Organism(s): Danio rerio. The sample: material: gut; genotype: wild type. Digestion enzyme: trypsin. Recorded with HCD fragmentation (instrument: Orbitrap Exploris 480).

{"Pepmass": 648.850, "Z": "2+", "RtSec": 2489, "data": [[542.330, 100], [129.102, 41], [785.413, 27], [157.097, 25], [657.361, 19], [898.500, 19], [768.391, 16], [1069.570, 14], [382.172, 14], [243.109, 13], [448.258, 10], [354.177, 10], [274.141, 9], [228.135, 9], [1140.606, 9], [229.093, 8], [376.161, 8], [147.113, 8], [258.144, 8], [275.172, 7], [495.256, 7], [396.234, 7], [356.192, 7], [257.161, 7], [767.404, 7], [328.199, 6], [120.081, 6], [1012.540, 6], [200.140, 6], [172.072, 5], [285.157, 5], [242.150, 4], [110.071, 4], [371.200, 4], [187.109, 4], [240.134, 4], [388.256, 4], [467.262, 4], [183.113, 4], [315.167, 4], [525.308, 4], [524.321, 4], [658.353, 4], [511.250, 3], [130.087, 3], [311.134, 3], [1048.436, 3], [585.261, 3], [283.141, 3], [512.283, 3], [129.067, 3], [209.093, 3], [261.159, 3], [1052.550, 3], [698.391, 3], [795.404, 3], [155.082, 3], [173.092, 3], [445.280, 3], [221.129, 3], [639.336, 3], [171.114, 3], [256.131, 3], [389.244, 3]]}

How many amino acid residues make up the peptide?
13 amino acid residues.

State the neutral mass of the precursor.
A neutral mass of 1295.685 Da follows from (m/z − 1.00728) × 2.

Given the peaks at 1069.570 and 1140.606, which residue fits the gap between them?
The observed gap, 71.036, agrees with the residue mass of alanine (A), 71.037.

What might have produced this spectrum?
1. GVAGNIQDPGLQK (0.99)

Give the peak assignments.
129.067 [int AG], 129.102 [a2], 130.087 [y1-NH3], 147.113 [y1], 155.082 [int PG], 157.097 [b2], 171.114 [int VA], 172.072 [int GN], 200.140 [a3], 228.135 [b3], 242.150 [int IQ], 243.109 [int AGN], 257.161 [y2-H2O], 258.144 [y2-NH3], 275.172 [y2], 285.157 [b4], 356.192 [int NIQ], 382.172 [b5-NH3], 388.256 [y3], 445.280 [y4], 495.256 [b6-NH3], 512.283 [b6], 525.308 [y5-NH3], 542.330 [y5], 657.361 [y6], 767.404 [y7-H2O], 768.391 [y7-NH3], 785.413 [y7], 898.500 [y8], 1012.540 [y9], 1052.550 [y10-NH3], 1069.570 [y10], 1140.606 [y11]

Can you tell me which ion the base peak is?
For m/z 542.330, the assignment is y5: the last 5 residues (PGLQK), charge 1+.